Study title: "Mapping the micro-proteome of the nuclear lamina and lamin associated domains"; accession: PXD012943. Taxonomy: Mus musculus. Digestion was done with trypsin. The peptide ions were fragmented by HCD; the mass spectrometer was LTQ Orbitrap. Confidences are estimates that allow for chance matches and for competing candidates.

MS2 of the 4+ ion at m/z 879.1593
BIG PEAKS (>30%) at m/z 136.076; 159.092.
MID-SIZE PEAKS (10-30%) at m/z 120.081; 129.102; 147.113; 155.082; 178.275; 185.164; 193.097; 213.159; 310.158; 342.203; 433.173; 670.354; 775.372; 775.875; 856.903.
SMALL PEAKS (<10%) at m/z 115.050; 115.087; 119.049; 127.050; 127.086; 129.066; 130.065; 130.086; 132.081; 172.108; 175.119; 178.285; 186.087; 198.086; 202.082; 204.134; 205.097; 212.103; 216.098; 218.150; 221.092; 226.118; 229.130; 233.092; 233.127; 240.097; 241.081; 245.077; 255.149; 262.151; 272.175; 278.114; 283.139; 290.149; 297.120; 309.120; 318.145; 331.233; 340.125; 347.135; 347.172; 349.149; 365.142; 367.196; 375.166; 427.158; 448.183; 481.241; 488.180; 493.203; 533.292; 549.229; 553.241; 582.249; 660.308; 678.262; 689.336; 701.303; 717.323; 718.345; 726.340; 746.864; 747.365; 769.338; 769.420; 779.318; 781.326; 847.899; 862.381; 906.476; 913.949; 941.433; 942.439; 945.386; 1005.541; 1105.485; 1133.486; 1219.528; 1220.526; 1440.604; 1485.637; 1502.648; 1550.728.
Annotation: 136.076 (immonium Y); 159.092 (immonium W); 775.875 (y14 2+ 13C); 775.372 (y14 2+); 155.082 (int. GP); 670.354 (y6); 129.102 (y1-H2O); 147.113 (y1); 193.097 (int. YG-CO); 342.203 (b3); 433.173 (int. W[Dioxidation]DV); 213.159 (b2); 856.903 (y15 2+); 185.164 (a2); 216.098 (int. GGT); 769.420 (y7); 906.476 (y8); 218.150 (y2); 221.092 (int. YG); 718.345 (y12 2+); 212.103 (int. GGP); 278.114 (int. YGG); 331.233 (y3); 130.086 (y1-NH3); 533.292 (y5); 746.864 (y13 2+); 245.077 (int. DE); 1005.541 (y9); 115.050 (int. GG); 202.082 (int. SGG); 847.899 (y15-H2O 2+); 1502.648 (b15); 488.180 (int. GPW[Dioxidation]D); 340.125 (int. HSD); 375.166 (int. YGGP); 198.086 (int. GGT-H2O); 127.086 (int. GP-CO)
Matches:
  LVELSGGTGGDEEEEWLYGGPW[Dioxidation]DVHVHSDLAK, probability 0.40
  anything else, probability 0.60